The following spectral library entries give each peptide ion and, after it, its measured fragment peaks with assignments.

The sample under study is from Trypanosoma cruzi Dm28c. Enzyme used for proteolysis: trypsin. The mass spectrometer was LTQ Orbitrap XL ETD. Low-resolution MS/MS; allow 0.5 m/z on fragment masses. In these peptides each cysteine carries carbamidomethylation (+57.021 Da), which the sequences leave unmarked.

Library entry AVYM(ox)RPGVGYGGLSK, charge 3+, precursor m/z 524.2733
171.01 2
185.16 1
213.14 1
215.11 1
243.12 1
342.20 1
347.15 1
401.18 1
418.27 2
431.75 3
443.18 1
445.76 2 b8^2
446.45 1
449.59 2
460.12 1
461.23 2
462.16 2
464.33 1
465.52 2
467.63 31 y10^2 or y13^3
468.36 2
472.46 1
474.45 2 b9^2
478.23 3
479.32 3
480.38 2
481.34 1
482.39 2
483.51 4
487.20 1
488.26 3
489.29 2
490.23 1
491.44 3
492.37 2
493.33 2
494.34 1
495.23 2
496.22 3
497.96 1
498.98 1
545.86 4 y11^2
577.16 1
609.38 1
615.15 4
619.51 13 y12^2
620.38 3
646.05 4
646.88 3
654.97 6
655.81 1
663.97 6
664.80 1
668.99 5
678.08 2
678.94 3
681.29 3 y7
700.98 100 y13^2
701.81 4
728.22 1
732.99 2
734.23 2
750.56 1
835.33 8
Confidence: 99%